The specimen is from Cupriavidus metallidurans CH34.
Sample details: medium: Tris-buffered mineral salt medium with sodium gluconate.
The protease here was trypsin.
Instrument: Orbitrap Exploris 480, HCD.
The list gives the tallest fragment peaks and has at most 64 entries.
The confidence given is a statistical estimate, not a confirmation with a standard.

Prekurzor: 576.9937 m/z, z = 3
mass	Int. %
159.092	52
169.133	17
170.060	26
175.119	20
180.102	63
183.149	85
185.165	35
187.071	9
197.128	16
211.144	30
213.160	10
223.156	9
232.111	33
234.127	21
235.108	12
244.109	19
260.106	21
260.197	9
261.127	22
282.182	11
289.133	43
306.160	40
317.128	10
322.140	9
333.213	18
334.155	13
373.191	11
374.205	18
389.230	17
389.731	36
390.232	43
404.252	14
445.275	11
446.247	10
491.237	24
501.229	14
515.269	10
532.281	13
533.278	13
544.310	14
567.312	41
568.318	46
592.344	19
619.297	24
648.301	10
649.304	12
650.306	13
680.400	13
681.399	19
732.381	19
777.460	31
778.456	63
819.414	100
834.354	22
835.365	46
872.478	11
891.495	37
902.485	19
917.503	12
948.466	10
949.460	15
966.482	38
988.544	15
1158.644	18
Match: VLC[Carbamidomethyl]VVGLADTVK[Carbamidomethyl]AAQK (0.35); else another sequence or form (0.65)
Ions assigned: 185.17 [a2], 213.16 [b2], 373.19 [b3], 917.50 [y8], 988.54 [y9], 1158.64 [y11]